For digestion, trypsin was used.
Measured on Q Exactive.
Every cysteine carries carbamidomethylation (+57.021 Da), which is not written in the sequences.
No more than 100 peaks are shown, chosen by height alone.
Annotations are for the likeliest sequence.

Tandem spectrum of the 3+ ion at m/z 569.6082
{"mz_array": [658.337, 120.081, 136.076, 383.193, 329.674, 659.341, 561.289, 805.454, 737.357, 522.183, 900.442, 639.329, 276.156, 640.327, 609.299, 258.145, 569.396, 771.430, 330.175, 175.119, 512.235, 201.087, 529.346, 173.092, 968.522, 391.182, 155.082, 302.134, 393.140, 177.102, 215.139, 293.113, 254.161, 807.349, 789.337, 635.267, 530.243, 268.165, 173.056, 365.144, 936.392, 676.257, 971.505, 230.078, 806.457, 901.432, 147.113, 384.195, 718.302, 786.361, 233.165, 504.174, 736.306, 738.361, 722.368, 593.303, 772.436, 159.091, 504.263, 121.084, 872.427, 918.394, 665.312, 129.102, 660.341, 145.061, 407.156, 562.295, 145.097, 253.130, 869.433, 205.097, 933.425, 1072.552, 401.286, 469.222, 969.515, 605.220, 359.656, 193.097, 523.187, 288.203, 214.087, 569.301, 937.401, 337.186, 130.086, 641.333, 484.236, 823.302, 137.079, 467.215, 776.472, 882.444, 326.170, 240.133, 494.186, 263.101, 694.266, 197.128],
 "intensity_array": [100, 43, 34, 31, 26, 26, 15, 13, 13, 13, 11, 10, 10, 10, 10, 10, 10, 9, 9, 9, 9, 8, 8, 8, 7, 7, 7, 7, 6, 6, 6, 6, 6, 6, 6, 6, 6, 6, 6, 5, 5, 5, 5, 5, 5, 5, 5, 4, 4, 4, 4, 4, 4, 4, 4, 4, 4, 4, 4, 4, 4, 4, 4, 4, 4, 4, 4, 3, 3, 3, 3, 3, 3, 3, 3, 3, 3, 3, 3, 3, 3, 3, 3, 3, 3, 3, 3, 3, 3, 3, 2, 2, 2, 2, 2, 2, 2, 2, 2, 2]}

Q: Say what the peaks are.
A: 147.113 [y1] | 276.156 [y2] | 391.182 [y3] | 504.263 [y4] | 561.289 [y5] | 658.337 [y6] | 329.674 [y6^2] | 771.430 [y7] | 971.505 [y9] | 1072.552 [y10] | 173.056 [b2] | 230.078 [b3] | 393.140 [b4] | 522.183 [b5] | 635.267 [b6] | 807.349 [b8] | 936.392 [b9] | 129.102 [y1-H2O] | 130.086 [y1-NH3] | 258.145 [y2-H2O] | 504.174 [b5-H2O] | 718.302 [b7-H2O] | 789.337 [b8-H2O] | 145.061 [a2] | 365.144 [a4] | 494.186 [a5] | 145.097 [internal TA-CO] | 155.082 [internal PG] | 173.092 [internal TA] | 197.128 [internal IT-H2O] | 201.087 [internal AE] | 215.139 [internal IT] | 268.165 [internal LPG] | 293.113 [internal YE] | 302.134 [internal TAE] | 383.193 [internal PGLD] | 407.156 [internal GGYE] | 512.235 [internal PGLDE] | 136.076 [Y immonium] | 137.079 [Y immonium M+1] | 330.175 [y6^2 M+1] | 384.195 [internal PGLD M+1] | 523.187 [b5 M+1] | 562.295 [y5 M+1] | 659.341 [y6 M+1] | 660.341 [y6 M+2] | 772.436 [y7 M+1] | 937.401 [b9 M+1]

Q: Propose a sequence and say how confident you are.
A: DGGYEITAELPGLDEK
Confidence: 99%